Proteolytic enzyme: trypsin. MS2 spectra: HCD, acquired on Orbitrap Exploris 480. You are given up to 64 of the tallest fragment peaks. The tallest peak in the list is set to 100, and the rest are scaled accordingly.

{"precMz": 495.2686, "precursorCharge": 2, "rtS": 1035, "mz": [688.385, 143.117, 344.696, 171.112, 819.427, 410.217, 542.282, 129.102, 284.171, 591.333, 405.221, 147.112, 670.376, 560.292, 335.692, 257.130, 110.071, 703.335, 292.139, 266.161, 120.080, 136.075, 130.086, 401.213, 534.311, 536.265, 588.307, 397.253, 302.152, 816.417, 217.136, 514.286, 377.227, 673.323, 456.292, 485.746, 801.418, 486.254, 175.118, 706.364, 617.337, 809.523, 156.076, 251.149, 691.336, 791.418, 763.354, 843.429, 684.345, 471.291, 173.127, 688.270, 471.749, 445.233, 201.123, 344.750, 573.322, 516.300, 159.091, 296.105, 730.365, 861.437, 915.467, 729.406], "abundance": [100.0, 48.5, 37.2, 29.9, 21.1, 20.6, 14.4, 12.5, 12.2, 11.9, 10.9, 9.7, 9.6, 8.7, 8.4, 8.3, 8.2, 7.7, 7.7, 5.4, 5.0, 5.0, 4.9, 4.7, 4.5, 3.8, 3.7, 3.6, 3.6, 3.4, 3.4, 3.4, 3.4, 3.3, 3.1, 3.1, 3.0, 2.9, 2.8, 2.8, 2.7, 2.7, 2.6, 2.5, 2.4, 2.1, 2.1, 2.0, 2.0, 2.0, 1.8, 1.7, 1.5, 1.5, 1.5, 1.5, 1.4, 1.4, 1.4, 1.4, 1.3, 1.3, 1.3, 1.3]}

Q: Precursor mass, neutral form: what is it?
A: Evaluating 2 × (m/z − 1.00728) gives 988.523 Da.

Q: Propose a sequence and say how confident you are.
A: GIMPGHIHK - 99%

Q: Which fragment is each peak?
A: 147.112 is y1 +K; 284.171 is y2 +H; 397.253 is y3 +I; 534.311 is y4 +H; 591.333 is y5 +G; 688.385 is y6 +P; 344.696 is y6++; 819.427 is y7 +M; 410.217 is y7++; 171.112 is b2 +GI; 302.152 is b3 +M; 706.364 is b7; 843.429 is b8 +H; 129.102 is y1-H2O; 130.086 is y1-NH3; 266.161 is y2-H2O; 516.300 is y4-H2O; 143.117 is a2; 251.149 is internal-HI; 292.139 is internal-PGH; 405.221 is internal-PGHI; 542.282 is internal-PGHIH; 110.071 is Imm-H

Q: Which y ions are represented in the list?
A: y1, y2, y3, y4, y5, y6 and y7.